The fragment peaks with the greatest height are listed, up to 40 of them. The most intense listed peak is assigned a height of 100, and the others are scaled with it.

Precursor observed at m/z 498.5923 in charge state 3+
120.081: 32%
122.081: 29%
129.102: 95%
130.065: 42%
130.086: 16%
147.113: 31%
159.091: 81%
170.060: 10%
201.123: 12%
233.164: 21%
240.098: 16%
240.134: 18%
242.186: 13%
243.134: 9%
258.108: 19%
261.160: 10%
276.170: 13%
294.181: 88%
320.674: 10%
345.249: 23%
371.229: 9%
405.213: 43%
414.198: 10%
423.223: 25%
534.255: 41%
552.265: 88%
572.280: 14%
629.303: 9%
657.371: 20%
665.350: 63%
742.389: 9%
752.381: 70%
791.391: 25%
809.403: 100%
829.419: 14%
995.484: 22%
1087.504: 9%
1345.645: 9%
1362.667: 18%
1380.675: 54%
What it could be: {"IKEQWGSLEEFK": "99%"}
Modified residues: none; Share of listed intensity explained: 82%; Bonds covered: 11 of 11; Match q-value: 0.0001; Source protein: Superoxide dismutase [Mn/Fe] 1 (sodA, P0A0J1); Position in protein: 102-113; Taxon: Staphylococcus aureus; Observed mass: 1492.755 Da; Stretches of unproven order: none
Peak annotations:
ion	m/z
imm(F)	120.081
y1-18	129.102
y1-17	130.086
y1	147.113
imm(W)	159.091
SL internal	201.123
EQ-18 internal	240.098
b2	242.186
LE internal	243.134
EQ internal	258.108
y2-18	276.170
y2	294.181
b3	371.229
y3-18	405.213
y3	423.223
y4-18	534.255
y4	552.265
KEQW internal	572.280
y5	665.350
b6	742.389
y6	752.381
y7-18	791.391
y7	809.403
b7	829.419
y8	995.484
y11-18	1362.667
y11	1380.675

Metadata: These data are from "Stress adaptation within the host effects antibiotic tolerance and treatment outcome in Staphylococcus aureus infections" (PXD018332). Sample from Staphylococcus aureus. The study asks how host-mediated stress (acidic pH, neutrophils, murine abscesses) and antibiotic treatment promote antibiotic-tolerant persisters in Staphylococcus aureus. Proteomics of insoluble protein fractions was used to link protein aggregation with dormancy and regrowth. Insoluble protein fraction digested with trypsin by microwave-assisted digestion (60°C, 30 min), dried, dissolved in 0.1% formic acid; nanoAcquity UPLC coupled to Q Exactive, HCD fragmentation. The sample: extract: insoluble protein fraction, trypsin digest. Peptides were generated by digestion with trypsin. The data come from Q Exactive.